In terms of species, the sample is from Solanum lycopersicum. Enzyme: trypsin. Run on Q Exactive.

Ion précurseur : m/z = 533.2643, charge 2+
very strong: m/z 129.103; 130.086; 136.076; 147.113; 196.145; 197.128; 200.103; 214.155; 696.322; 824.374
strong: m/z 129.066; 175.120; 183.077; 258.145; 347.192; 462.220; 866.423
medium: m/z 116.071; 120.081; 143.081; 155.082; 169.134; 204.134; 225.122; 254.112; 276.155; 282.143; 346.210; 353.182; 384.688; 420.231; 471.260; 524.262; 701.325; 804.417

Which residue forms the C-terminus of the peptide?
It is lysine (K).

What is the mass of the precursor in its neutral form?
Mass (neutral) 1064.514 Da, computed as (m/z − 1.00728) × 2.

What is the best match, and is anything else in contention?
1. QIGAYADAEK (almost certain)

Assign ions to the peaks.
- 824.37: y8
- 136.08: Imm-Y
- 214.16: a2
- 129.10: y1-H2O
- 130.09: y1-NH3
- 696.32: y6
- 147.11: y1
- 258.15: y2-H2O
- 347.19: y3
- 462.22: y4
- 129.07: internal GA
- 701.33: b7-H2O
- 353.18: b4-NH3
- 282.14: b3-NH3
- 524.26: parent-H2O(2+)
- 225.12: b2-NH3
- 276.16: y2

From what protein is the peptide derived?
Large ribosomal subunit protein uL4 C-terminal domain-containing protein (LOC101253039, A0A3Q7IM38), residues 181 to 190.

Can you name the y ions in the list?
y1, y2, y3, y4, y6 and y8.

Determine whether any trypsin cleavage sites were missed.
None.